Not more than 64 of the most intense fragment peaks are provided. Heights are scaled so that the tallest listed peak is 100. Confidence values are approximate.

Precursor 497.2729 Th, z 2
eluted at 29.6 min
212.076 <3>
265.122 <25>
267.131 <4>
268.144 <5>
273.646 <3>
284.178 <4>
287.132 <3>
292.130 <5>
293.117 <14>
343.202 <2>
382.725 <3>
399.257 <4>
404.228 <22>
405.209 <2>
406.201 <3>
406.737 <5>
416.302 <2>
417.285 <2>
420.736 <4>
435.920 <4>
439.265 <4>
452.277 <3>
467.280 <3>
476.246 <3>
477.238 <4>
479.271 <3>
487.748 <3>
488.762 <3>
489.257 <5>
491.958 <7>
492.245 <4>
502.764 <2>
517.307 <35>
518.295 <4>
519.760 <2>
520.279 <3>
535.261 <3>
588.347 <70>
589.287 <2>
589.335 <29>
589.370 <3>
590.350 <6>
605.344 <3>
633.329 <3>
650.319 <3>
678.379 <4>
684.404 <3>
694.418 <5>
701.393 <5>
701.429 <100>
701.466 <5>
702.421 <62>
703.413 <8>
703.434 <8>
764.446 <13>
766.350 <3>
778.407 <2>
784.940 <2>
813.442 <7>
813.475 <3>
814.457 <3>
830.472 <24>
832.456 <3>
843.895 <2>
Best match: YQ(+0.98)LAITQR (strong)
Modifications: deamidation on Q2
Molecular formula: C44H72N12O14
Intensity explained: 54%
Bond coverage: 5 of 7
Observed mass: 992.531 Da
Residues whose order the peaks leave open: T6-R8
Fragment annotation:
212.076 <3> [unassigned]
265.122 <25> [a2]
267.131 <4> [unassigned]
268.144 <5> [unassigned]
273.646 <3> [unassigned]
284.178 <4> [unassigned]
287.132 <3> [unassigned]
292.130 <5> [unassigned]
293.117 <14> [b2]
343.202 <2> [int. ITQ]
382.725 <3> [unassigned]
399.257 <4> [unassigned]
404.228 <22> [y3]
405.209 <2> [unassigned]
406.201 <3> [b3]
406.737 <5> [y7-H2O 2+]
416.302 <2> [unassigned]
417.285 <2> [unassigned]
420.736 <4> [unassigned]
435.920 <4> [unassigned]
439.265 <4> [unassigned]
452.277 <3> [unassigned]
467.280 <3> [unassigned]
476.246 <3> [unassigned]
477.238 <4> [b4]
479.271 <3> [unassigned]
487.748 <3> [unassigned]
488.762 <3> [prec-NH3 2+]
489.257 <5> [unassigned]
491.958 <7> [unassigned]
492.245 <4> [unassigned]
502.764 <2> [unassigned]
517.307 <35> [y4]
518.295 <4> [unassigned]
519.760 <2> [unassigned]
520.279 <3> [unassigned]
535.261 <3> [unassigned]
588.347 <70> [y5]
589.287 <2> [unassigned]
589.335 <29> [unassigned]
589.370 <3> [unassigned]
590.350 <6> [unassigned]
605.344 <3> [unassigned]
633.329 <3> [unassigned]
650.319 <3> [unassigned]
678.379 <4> [unassigned]
684.404 <3> [y6-NH3]
694.418 <5> [unassigned]
701.393 <5> [unassigned]
701.429 <100> [y6]
701.466 <5> [unassigned]
702.421 <62> [unassigned]
703.413 <8> [unassigned]
703.434 <8> [unassigned]
764.446 <13> [unassigned]
766.350 <3> [unassigned]
778.407 <2> [unassigned]
784.940 <2> [unassigned]
813.442 <7> [y7-NH3]
813.475 <3> [unassigned]
814.457 <3> [unassigned]
830.472 <24> [y7]
832.456 <3> [unassigned]
843.895 <2> [unassigned]

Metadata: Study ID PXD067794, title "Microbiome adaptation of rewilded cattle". The analysed material came from Bos taurus. Sample details: material: feces; setting: rewilded free-ranging herd, forest and coastal foraging; extract: microbial cell protein, in-gel tryptic digest. Proteins were cut into peptides with trypsin. Mass spectrometer: timsTOF Pro.